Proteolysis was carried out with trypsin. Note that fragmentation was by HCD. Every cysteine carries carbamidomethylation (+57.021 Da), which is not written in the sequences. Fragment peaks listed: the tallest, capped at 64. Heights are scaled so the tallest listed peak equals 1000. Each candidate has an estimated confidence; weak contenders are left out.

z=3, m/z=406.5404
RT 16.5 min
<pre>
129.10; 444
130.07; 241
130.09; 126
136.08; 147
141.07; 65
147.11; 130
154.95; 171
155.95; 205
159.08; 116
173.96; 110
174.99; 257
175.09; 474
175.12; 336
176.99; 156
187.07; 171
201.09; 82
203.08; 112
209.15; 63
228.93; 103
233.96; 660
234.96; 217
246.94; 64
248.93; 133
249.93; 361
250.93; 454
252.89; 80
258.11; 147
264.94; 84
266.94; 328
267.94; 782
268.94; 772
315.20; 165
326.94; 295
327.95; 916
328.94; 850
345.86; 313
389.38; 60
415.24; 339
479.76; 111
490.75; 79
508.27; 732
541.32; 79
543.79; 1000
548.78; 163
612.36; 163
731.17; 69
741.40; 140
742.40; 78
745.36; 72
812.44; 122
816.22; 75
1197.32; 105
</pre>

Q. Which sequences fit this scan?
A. MAGEAEANLRR
Assignment confidence: 0.99
Close rivals: -

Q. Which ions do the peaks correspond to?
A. y10^2+ at 543.79; y9^2+ at 508.27; a2 at 175.09; y7^2+ at 415.24; y1 at 175.12; y5^2+ at 315.20; y5-NH3 at 612.36; AGE internal at 258.11; y6-NH3 at 741.40; y7-NH3 at 812.44; b2 at 203.08; y8^2+ at 479.76; y4-NH3 at 541.32